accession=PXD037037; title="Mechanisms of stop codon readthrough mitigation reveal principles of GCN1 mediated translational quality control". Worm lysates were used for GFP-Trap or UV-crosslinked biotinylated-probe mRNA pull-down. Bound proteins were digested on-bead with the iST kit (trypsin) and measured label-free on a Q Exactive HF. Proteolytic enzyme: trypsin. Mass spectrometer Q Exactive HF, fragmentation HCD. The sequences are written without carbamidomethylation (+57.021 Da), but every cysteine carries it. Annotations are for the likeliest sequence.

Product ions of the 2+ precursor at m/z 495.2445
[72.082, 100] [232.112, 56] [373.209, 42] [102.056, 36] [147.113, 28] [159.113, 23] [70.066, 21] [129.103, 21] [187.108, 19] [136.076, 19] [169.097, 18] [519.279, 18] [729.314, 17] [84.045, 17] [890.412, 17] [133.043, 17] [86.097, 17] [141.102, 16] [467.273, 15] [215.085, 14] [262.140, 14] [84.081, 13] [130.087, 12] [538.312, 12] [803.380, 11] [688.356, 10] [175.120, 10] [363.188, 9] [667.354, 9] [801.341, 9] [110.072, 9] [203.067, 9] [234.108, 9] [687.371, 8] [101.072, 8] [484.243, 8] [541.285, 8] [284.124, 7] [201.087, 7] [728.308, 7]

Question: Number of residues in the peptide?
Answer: The peptide is 9 residues long.

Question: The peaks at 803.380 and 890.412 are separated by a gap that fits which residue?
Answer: A difference of 87.032 is observed; it matches serine (S), residue mass 87.032.

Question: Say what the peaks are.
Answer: 70.066: Imm-P, 72.082: Imm-V, 84.045: Imm-E-18, 84.081: Imm-K-17, 102.056: Imm-E, 129.103: y1-18, 130.087: y1-17, 147.113: y1, 159.113: a2, 169.097: b2-18, 187.108: b2, 203.067: int(SD), 284.124: b3-18, 373.209: y3, 484.243: y4-18, 688.356: y6, 803.380: y7, 890.412: y8

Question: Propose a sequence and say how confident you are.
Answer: VSDSVEPEK [0.99]
Further peaks fit a co-eluting peptide: RAPAAAEEPAPSTSK [z=3] - 467.273: b5, 519.279: y5, 538.312: b6, 667.354: b7, 687.371: y7